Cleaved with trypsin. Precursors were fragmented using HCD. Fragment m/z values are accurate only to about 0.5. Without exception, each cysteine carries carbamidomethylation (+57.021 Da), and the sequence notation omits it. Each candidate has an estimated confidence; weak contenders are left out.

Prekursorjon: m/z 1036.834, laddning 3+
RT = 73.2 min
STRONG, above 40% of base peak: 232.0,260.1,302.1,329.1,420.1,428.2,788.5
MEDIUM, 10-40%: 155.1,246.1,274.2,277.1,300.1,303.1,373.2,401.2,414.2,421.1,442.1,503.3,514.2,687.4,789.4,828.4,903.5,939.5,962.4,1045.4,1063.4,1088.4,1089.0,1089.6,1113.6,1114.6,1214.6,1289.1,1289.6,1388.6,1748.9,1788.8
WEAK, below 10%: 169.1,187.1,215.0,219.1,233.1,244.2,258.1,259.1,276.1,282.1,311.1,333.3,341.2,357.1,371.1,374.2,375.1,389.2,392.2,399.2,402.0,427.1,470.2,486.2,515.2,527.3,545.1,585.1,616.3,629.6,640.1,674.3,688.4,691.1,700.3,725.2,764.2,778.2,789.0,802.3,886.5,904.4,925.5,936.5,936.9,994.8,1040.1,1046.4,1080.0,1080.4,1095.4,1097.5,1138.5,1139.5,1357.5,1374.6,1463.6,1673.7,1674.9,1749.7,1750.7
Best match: CVCLPGFVPSDKPNYCTPLN[Deamidated]TALNLEK (high)
Chemical formula: C136H214N34O43S3 | Share of listed intensity explained: 42% | Cleavages seen: 16 of 26 | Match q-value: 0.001
Matched peaks:
mz,ion
276.1,y2
389.2,y3
503.3,y4
616.3,y5
687.4,y6
788.5,y7
903.5,y8
1113.6,y10
1214.6,y11
1374.6,y12
1748.9,y15
1040.1,y18++
1089.0,y19++
1289.1,y23++
260.1,b2
420.1,b3
258.1,y2-H2O
371.1,y3-H2O
486.2,y4-NH3
886.5,y8-NH3
232.0,a2
392.2,a3
421.1,b3 M+1
688.4,y6 M+1
904.4,y8 M+1
1114.6,y10 M+1
1749.7,y15 M+1